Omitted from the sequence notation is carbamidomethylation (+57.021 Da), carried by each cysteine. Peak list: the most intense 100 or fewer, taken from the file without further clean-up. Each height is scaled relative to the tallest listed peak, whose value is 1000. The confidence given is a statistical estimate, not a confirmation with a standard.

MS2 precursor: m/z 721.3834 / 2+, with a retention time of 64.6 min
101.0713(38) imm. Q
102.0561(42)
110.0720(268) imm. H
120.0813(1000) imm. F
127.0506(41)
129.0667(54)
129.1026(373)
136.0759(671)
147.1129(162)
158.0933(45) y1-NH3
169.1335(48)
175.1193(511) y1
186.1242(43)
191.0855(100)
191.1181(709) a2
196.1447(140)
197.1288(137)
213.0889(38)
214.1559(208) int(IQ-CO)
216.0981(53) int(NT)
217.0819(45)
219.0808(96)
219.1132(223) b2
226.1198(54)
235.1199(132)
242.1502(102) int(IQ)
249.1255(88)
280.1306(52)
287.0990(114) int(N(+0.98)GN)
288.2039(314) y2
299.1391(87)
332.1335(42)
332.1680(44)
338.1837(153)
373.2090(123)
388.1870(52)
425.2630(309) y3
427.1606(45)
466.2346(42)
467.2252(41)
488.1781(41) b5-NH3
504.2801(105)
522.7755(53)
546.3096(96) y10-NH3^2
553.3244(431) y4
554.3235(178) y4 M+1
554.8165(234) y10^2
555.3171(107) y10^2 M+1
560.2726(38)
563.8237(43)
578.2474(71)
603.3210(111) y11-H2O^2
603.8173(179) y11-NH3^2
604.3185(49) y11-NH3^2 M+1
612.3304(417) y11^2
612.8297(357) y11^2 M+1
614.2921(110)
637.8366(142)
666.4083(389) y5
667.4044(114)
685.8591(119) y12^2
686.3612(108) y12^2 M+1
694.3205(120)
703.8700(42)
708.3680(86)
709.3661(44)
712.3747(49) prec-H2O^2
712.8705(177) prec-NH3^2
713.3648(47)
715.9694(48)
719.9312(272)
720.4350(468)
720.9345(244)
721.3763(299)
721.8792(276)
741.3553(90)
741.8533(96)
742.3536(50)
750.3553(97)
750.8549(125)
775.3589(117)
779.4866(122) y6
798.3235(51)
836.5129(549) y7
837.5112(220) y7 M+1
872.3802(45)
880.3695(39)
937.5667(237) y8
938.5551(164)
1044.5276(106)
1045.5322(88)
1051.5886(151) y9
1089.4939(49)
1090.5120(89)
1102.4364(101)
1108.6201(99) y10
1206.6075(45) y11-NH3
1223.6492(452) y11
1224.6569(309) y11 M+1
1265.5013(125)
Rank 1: AFN(+0.98)GNTGLIQHLR
Chance of being right: 0.99
Mods: deamidation on N3 | Precursor error: +3.4 ppm | Source protein: Zinc finger protein with KRAB and SCAN domains 8 (ZKSCAN8, Q15776) | Protein positions: 526-538 | Protein's organism: Homo sapiens

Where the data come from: Derived from Homo sapiens. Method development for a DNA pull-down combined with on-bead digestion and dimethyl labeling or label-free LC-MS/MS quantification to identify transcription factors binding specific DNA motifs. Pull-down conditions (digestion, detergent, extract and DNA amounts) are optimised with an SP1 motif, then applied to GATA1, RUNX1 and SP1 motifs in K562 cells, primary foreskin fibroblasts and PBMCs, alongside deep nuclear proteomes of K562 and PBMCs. The protease here was trypsin. For these spectra the fragmentation method was HCD.